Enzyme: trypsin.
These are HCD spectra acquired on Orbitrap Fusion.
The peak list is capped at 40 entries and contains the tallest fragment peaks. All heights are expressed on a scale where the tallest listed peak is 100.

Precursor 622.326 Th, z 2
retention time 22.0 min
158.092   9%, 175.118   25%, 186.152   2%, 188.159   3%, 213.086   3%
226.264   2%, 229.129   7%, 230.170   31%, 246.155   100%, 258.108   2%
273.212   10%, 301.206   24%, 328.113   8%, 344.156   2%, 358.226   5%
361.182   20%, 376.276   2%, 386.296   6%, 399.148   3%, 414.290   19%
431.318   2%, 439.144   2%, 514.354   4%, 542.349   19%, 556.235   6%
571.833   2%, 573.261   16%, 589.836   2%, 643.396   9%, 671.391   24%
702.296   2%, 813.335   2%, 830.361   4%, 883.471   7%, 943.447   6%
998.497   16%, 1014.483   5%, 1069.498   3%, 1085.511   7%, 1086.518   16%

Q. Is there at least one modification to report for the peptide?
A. Yes. Present: a TMT 6/10/11-plex tag on the N-terminus.

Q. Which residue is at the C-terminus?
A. Arginine, R.

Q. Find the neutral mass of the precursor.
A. Subtract 1.00728 from the m/z and multiply the result by 2: 1242.637 Da.

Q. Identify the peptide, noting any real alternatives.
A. (+229.16)-AIQEPDDAR 0.99

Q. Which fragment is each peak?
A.
ion	m/z
y1-NH3	158.092
y1	175.118
int(PD)	213.086
y2-NH3	229.129
cleaved tag	230.170
y2	246.155
int(QE)	258.108
a1	273.212
b1	301.206
int(PDD)	328.113
y3-NH3	344.156
y3	361.182
a2	386.296
int(PDDA)	399.148
b2	414.290
a3	514.354
b3	542.349
y5-NH3	556.235
y5	573.261
a4	643.396
b4	671.391
y6	702.296
y7-NH3	813.335
y7	830.361
b6	883.471
y8	943.447
b7	998.497

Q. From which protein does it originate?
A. Dual specificity protein kinase TTK (TTK, P33981), residues 121 to 129.

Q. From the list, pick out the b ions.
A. b1, b2, b3, b4, b6 and b7.

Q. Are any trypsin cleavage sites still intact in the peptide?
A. None were missed.

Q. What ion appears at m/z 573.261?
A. The ion y5 accounts for m/z 573.261: the last 5 residues (PDDAR), charge 1+.